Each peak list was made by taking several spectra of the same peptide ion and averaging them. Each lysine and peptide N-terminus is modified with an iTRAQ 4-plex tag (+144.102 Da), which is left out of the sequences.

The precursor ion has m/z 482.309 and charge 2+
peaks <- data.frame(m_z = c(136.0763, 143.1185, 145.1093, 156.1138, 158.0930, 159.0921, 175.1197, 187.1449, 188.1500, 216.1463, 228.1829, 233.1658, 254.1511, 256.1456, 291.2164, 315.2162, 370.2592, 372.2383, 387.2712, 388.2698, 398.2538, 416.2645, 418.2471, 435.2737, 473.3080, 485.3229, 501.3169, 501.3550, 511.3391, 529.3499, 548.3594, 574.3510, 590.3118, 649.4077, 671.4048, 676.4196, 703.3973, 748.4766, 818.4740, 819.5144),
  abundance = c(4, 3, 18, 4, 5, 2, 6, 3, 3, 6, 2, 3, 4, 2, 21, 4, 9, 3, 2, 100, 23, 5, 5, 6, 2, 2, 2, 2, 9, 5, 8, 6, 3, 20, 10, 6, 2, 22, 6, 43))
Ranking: {"AVTIFIR": 0.99}
Modified residues: only the fixed ones
Formula: C43[13C]3H78N11[15N]O10
Calculated mass: 962.6035 Da
Matched intensity: 65%
Residues the ladder does not order: none
Marked peaks: a3 = 388.27, b3-H2O = 398.25, y6 = 748.48, y5 = 649.41, intact tag = 145.11, b4-H2O = 511.34, y4 = 548.36, y3 = 435.27, b1 = 216.15, b5 = 676.42, y1 = 175.12, y3-NH3 = 418.25, b3 = 416.26, y1-NH3 = 158.09, b4 = 529.35, b2 = 315.22, a1 = 188.15, a4 = 501.36, parent-H2O²⁺ = 473.31

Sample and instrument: Material from Plasmodium falciparum was analysed. The spectra were recorded with HCD fragmentation.